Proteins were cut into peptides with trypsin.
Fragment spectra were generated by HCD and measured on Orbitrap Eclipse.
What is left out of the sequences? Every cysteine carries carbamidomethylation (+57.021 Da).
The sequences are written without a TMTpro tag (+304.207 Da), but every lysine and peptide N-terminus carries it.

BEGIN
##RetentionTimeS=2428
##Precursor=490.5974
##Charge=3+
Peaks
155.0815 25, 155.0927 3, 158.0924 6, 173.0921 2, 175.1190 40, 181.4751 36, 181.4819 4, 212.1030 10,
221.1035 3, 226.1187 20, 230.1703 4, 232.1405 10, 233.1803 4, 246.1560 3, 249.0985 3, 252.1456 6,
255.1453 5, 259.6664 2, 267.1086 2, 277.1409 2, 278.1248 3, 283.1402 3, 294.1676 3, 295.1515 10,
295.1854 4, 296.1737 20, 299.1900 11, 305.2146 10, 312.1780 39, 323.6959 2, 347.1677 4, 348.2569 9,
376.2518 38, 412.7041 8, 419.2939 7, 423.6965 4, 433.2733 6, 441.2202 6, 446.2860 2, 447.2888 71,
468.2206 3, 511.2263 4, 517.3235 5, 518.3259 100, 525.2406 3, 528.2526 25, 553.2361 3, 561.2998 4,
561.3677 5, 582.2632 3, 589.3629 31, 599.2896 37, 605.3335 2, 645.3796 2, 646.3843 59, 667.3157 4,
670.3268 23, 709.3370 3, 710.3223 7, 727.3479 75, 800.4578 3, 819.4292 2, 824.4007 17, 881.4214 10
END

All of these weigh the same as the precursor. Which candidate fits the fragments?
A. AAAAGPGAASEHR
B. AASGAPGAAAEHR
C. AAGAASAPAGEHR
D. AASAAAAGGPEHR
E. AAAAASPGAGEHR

A, which is AAAAGPGAASEHR. Matched fragment ions of the b and y series: 16 for A, 5 for B, 8 for C, 5 for D and 8 for E.

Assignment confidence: near certain
Annotated peaks: 175.1190 = y1 +R, 312.1780 = y2 +H, 441.2202 = y3 +E, 528.2526 = y4 +S, 599.2896 = y5 +A, 670.3268 = y6 +A, 727.3479 = y7 +G, 824.4007 = y8 +P, 412.7041 = y8^2, 881.4214 = y9 +G, 376.2518 = b1 +A, 447.2888 = b2 +A, 518.3259 = b3 +A, 589.3629 = b4 +A, 646.3843 = b5 +G, 800.4578 = b7 +PG, 158.0924 = y1-17, 294.1676 = y2-18, 295.1515 = y2-17, 511.2263 = y4-17, 582.2632 = y5-17, 709.3370 = y7-18, 710.3223 = y7-17, 468.2206 = y10-17^2, 348.2569 = a1, 419.2939 = a2, 561.3677 = a4, 155.0815 = GP internal, 212.1030 = GPG internal, 226.1187 = AGP internal, 249.0985 = EH-18 internal, 267.1086 = EH internal, 283.1402 = AGPG internal, 305.2146 = cleaved tag